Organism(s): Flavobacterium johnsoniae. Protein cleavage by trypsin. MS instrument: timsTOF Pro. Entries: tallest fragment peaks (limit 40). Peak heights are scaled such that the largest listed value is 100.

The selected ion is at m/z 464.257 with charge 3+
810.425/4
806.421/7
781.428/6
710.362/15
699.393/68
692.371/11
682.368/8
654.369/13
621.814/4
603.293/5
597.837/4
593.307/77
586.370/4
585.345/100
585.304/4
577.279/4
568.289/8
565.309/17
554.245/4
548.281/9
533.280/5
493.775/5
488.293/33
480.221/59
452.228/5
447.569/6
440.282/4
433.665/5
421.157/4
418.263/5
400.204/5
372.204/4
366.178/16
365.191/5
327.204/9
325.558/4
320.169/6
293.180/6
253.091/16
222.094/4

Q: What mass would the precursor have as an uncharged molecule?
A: 1389.749 Da [(m/z − 1.00728) × 3].

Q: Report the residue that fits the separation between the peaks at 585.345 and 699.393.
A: Subtraction gives 114.048, which matches the residue mass of asparagine (N) (114.043).

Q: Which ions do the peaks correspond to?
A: 253.09 (b2) | 293.18 (y5^2) | 327.20 (NLV internal) | 365.19 (HIN internal) | 366.18 (b3) | 452.23 (a4) | 480.22 (b4) | 488.29 (y4) | 565.31 (a5) | 585.35 (y5) | 593.31 (b5) | 682.37 (y6-NH3) | 692.37 (b6) | 699.39 (y6) | 781.43 (y7-NH3) | 806.42 (b7)

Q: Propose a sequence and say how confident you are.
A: DHINLVNPANKR
Conf.: 99%

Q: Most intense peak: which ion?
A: m/z 585.345 is due to y5, that is, the last 5 residues (PANKR), charge 1+.

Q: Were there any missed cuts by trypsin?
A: Yes: after K11 (1 in all).

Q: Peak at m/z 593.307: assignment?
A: The signal at m/z 593.307 corresponds to b5, namely the first 5 residues (DHINL), charge 1+.

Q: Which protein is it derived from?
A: succinate dehydrogenase (sdhA, A0A1J7BXZ7), residues 21 to 32 (other genes whose proteins hold it: 1).